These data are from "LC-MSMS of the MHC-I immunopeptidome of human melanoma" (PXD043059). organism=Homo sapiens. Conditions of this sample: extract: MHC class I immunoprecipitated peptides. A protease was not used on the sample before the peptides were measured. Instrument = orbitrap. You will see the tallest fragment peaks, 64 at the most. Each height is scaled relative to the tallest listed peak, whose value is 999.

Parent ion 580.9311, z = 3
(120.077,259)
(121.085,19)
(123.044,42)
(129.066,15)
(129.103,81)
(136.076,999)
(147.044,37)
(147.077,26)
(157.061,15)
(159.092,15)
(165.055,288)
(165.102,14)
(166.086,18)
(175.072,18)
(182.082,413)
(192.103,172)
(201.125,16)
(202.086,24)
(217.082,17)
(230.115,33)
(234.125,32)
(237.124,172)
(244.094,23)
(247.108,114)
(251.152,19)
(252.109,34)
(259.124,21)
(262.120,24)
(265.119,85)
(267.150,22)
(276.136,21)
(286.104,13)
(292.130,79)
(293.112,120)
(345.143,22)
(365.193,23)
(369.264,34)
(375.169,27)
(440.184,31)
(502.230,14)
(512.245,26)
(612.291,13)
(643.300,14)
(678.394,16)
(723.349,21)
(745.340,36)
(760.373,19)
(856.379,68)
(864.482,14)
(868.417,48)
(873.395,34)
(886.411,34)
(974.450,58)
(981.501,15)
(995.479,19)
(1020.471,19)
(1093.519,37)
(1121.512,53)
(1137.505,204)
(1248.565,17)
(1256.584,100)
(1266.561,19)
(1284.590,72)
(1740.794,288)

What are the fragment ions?
y1 +Y: 182.082
b2 +YT: 265.119
b7: 886.411
b8^2 +H: 512.245
b9 +N: 1137.505
b10 +F: 1284.590
y2-H2O: 292.130
y2-NH3: 293.112
y3-NH3: 440.184
b2-H2O: 247.108
b3-H2O: 375.169
b10-H2O: 1266.561
a2: 237.124
a10: 1256.584
parent: 1740.794
int TQ: 230.115
int NF-CO: 234.125
int QD: 244.094
int HL: 251.152
int HN: 252.109
int NF: 262.120
int FQ: 276.136
int TQD: 345.143
int LHN: 365.193
Imm-Y: 136.076

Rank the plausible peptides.
#1 YTQDQHLHNFFQY (confident)

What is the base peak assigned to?
The ion at m/z 136.076 is Imm-Y, corresponding to the immonium ion of tyrosine.